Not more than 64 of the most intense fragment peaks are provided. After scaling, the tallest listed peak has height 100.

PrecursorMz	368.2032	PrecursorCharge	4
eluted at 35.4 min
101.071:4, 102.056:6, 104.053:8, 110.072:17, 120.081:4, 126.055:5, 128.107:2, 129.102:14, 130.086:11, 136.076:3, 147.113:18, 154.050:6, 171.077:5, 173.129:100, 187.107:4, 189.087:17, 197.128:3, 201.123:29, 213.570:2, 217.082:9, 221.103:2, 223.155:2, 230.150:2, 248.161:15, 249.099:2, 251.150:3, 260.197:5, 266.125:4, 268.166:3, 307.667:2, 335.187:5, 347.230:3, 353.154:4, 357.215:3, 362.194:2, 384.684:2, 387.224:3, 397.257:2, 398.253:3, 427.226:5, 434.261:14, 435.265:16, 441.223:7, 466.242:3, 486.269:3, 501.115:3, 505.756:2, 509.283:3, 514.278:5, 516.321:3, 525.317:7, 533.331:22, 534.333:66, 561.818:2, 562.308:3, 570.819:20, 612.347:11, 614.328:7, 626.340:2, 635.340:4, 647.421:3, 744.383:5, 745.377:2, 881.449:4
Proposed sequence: ISEIRQMSGAHIK, probability 0.99
Modified residues: none
Molecular formula: C62H108N20O19S
Monoisotopic mass: 1468.7820 Da
Error: +1.1 ppm
Neutral mass: 1468.784 Da
Stretches of unproven order: I1-S2, R5-M7, G9-A10
Assignments: y1 +K (147.113); y2 +I (260.197); y3 +H (397.257); y5 +GA (525.317); y6 +S (612.347); y9²⁺ +RQM (514.278); y10²⁺ +I (570.819); y11²⁺ +E (635.340); b2 +IS (201.123); y1-H2O (129.102); y1-NH3 (130.086); y10-H2O²⁺ (561.818); y10-NH3²⁺ (562.308); y11-H2O²⁺ (626.340); a2 (173.129); SE-CO internal (189.087); SE internal (217.082); HI-CO internal (223.155); HI internal (251.150); GAH internal (266.125); IRQ internal (398.253); SEIR internal (486.269); Imm-Q (101.071); Imm-E (102.056); Imm-M (104.053); Imm-H (110.072)

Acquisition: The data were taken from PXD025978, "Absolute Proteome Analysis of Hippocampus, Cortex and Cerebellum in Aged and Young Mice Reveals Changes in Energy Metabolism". Sampled organism(s): Mus musculus. Sample details: strain: C57BL/10J; extract: SDS lysate, MED FASP LysC and trypsin digest. The proteins underwent trypsin digestion. Which instrument and fragmentation? Q Exactive HF and HCD.